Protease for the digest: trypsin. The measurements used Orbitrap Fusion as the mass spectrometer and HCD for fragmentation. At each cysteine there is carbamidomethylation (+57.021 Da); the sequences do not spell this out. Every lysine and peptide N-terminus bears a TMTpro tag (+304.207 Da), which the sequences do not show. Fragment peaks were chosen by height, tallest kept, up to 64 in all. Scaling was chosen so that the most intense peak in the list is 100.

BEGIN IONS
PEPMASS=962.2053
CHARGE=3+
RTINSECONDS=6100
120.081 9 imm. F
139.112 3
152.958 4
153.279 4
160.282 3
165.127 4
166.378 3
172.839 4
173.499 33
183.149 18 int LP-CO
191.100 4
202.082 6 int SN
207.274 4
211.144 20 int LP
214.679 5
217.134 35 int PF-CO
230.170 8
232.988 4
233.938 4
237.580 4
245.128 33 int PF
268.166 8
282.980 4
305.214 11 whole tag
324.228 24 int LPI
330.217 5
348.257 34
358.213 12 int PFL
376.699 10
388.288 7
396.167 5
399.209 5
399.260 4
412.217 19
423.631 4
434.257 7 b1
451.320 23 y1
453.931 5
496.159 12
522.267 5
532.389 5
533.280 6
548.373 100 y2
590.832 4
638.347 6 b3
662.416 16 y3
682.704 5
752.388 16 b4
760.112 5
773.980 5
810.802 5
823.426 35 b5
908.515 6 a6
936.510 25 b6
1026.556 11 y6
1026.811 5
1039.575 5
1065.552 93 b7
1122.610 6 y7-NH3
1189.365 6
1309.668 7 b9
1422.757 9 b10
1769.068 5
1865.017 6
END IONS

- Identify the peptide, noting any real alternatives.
  1. EGFNALEPFLPILISNYNPK - 0.99

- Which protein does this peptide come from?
  Small ribosomal subunit protein mS29 (Dap3, A0A0G2K264), residues 330 to 349.